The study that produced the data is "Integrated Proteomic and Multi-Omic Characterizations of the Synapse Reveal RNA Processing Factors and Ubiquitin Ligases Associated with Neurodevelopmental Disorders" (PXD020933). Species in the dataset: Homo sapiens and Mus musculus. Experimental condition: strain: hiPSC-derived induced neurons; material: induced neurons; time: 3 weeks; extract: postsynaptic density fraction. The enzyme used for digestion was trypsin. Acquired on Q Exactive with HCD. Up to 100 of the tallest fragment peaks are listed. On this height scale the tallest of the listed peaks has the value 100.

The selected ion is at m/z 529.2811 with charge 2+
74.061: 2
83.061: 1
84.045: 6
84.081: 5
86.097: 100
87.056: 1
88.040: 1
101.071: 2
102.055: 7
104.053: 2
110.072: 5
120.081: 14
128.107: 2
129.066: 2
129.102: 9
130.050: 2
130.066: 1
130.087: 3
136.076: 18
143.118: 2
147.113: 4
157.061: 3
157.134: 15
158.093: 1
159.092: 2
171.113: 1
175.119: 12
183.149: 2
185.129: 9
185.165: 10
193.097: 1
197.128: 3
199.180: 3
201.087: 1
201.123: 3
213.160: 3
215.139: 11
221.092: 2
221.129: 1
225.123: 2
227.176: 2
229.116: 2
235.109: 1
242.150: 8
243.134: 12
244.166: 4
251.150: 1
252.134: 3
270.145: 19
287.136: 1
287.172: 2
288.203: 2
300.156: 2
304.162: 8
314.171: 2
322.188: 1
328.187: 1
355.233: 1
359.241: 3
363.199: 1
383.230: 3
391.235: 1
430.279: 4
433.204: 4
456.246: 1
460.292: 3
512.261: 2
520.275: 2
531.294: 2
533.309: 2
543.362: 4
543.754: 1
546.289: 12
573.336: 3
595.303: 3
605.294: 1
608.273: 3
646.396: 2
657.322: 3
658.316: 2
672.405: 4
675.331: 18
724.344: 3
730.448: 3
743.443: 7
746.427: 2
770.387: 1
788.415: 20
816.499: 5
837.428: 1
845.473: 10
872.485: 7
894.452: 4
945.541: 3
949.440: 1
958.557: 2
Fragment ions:
y1 +R	175.119
y2 +E	304.162
y3 +E	433.204
y4 +L	546.289
y5 +E	675.331
y6 +L	788.415
b1 +(fo)-Q	157.061
b2 +I	270.145
b3 +L	383.230
y1-NH3	158.093
y2-NH3	287.136
y5-H2O	657.322
b2-H2O	252.134
a1	129.066
a2	242.150
a3	355.233
p-H2O 2+	520.275
int IL-CO	199.180
int LE-CO	215.139
int LE-H2O	225.123
int IL	227.176
int LE	243.134
imm E-H2O	84.045
imm L/I	86.097
imm Q	101.071
imm E	102.055
Putative IDs:
1. (fo)-QILELEER	0.90
Modifications: formylation on the N-terminus
Molecular formula: C45H76N12O17
Precursor mass error: +2.4 ppm
Share of listed intensity explained: 53%
Cleavages seen: 7 of 7
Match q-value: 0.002
Neutral mass: 1056.548 Da
Residues the ladder does not order: none